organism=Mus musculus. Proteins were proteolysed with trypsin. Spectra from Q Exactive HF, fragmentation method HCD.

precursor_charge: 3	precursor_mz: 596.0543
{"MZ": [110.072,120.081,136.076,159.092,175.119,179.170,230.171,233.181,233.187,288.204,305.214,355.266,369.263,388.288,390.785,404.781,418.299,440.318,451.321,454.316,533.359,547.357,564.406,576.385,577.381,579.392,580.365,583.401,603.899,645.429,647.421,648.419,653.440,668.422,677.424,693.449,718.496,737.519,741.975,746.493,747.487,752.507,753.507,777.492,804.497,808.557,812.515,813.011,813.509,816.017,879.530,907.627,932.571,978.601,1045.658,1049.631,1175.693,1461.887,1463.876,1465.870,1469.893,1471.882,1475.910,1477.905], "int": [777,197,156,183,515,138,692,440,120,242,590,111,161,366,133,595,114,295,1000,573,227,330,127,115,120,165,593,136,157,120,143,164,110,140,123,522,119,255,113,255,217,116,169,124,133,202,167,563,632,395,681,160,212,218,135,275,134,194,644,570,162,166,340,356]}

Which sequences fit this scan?
[TMTpro]-K[TMTpro]AVWLEK[TMTpro]
Estimated probability: 99%
Other contenders: nothing close

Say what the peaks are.
451.321 y1, 879.530 y4, 404.781 b2++, 580.365 y2, 305.214 cleaved tag, 454.316 b3++, 693.449 y3, 547.357 b4++, 1049.631 y6, 737.519 b1, 978.601 y5, 808.557 b2, 159.092 immonium W, 369.263 b1++, 907.627 b3, 603.899 b5++, 668.422 b6++

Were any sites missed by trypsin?
The missed-cleavage count is 1, with no cut after K1.